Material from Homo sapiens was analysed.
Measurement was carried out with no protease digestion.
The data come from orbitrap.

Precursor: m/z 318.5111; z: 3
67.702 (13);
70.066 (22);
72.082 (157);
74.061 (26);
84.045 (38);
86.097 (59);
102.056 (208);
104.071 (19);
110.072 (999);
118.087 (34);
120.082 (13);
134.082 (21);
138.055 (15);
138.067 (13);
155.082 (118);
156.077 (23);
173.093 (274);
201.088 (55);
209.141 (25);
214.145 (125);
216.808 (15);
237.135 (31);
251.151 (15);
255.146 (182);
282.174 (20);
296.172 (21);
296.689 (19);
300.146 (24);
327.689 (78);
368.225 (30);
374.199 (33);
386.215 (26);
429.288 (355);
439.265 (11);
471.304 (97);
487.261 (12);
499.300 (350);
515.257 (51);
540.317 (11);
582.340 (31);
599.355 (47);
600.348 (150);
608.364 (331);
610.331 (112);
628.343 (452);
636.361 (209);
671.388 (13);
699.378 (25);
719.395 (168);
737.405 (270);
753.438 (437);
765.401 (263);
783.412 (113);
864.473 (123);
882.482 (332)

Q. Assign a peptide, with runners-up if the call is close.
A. AEGRTALHV [98%]

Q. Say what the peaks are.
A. imm H 110.072; y7 753.438; y8 882.482; a2 173.093; imm E 102.056; y2 255.146; imm V 72.082; y8-H2O 864.473; imm L/I 86.097; b2 201.088; b5 515.257; imm E-H2O 84.045; y1 118.087; y2-H2O 237.135; y3 368.225; internal GRTA 386.215; imm T 74.061; b7 699.378; internal LH 251.151; a7 671.388; a5 487.261; y4 439.265; y5 540.317

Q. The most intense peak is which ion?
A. m/z 110.072 represents imm H, namely the immonium ion of histidine.

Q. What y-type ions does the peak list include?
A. y1, y2, y3, y4, y5, y7 and y8.

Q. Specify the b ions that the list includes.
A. b2, b5 and b7.

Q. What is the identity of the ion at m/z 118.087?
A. You are looking at y1 at m/z 118.087, which corresponds to the last residue (V), charge 1+.